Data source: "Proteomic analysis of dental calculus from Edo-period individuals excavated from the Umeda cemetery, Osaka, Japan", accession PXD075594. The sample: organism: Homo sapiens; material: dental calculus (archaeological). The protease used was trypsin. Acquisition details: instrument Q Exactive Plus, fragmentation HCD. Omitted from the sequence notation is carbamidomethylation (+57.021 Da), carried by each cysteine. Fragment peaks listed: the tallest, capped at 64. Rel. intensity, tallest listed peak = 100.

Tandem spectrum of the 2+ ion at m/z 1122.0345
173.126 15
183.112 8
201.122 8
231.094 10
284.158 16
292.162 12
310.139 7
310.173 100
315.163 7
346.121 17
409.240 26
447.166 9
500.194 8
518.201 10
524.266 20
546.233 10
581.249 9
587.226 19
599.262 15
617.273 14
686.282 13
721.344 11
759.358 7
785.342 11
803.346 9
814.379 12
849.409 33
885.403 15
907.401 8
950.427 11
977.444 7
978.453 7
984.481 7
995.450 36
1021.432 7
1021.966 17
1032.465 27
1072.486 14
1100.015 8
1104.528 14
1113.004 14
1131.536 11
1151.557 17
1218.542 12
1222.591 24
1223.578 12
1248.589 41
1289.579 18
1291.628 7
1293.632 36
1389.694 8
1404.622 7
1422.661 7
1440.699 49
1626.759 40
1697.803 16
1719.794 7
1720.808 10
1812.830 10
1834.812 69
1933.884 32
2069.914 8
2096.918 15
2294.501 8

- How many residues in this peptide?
  20 amino acid residues.

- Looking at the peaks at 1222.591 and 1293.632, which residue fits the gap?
  The peaks are 71.041 apart, matching alanine (A) with residue mass 71.037.

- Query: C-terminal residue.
  Lysine, written K.

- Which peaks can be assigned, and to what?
  y2 +YK 310.173, y3 +V 409.240, y4 +D 524.266, y9 995.450, y10 +R 1151.557, y11 +A 1222.591, y12 +A 1293.632, y13 +F 1440.699, y14 +W 1626.759, y15 +A 1697.803, y15++ 849.409, y16 +D 1812.830, y18++ +TE 1021.966, y19++ +T 1072.486, b2 +VT 201.122, b5 +TED 546.233, b6 +A 617.273, b7 +W 803.346, b8 +F 950.427, b9 +A 1021.432, b11 +AR 1248.589, b16 1719.794, b17 +D 1834.812, b18 +V 1933.884, b19 +Y 2096.918, y2-H2O 292.162, y9-H2O 977.444, y9-NH3 978.453, y13-H2O 1422.661, b2-H2O 183.112, b3-H2O 284.158, b6-H2O 599.262, b7-H2O 785.342, a2 173.126, parent-H2O++ 1113.004, internal TE 231.094, internal TED 346.121, internal TTED 447.166, internal PSGTED 587.226, b16 isotope 1720.808

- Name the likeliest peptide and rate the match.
  VTTEDAWFAARPSGTEDVYK (prob. 99%)

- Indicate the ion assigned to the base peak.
  mz=310.173; ion=y2; description=the last 2 residues (YK), charge 1+

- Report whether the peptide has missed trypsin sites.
  It has none.